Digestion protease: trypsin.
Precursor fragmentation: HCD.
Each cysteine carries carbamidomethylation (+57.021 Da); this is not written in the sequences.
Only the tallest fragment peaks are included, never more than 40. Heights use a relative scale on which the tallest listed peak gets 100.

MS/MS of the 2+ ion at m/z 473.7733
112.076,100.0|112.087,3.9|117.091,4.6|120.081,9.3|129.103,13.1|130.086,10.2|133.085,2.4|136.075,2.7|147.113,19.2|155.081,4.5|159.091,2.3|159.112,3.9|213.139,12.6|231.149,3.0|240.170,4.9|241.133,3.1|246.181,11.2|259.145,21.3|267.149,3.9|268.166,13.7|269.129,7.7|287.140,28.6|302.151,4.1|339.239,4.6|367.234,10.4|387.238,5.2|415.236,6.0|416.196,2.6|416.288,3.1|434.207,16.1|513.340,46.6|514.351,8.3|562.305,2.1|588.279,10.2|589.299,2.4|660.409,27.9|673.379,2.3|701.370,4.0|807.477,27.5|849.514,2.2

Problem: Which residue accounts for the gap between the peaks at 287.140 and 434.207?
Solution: A difference of 147.067 is observed; it matches phenylalanine (F), residue mass 147.068.

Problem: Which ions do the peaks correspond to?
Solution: 147.11 is y1, 246.18 is y2, 416.29 is y4, 513.34 is y5, 660.41 is y6, 807.48 is y7, 287.14 is b2, 434.21 is b3, 588.28 is b5, 701.37 is b6, 129.10 is y1-H2O, 130.09 is y1-NH3, 269.13 is b2-H2O, 416.20 is b3-H2O, 112.08 is a1, 259.15 is a2, 155.08 is internal-PG, 268.17 is internal-PGL, 302.15 is internal-FPG, 367.23 is internal-PGLV, 415.24 is internal-FPGL, 120.08 is immonium F

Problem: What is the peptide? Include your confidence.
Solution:
  (+42.01)-PFFPGLVK (very high, 99%)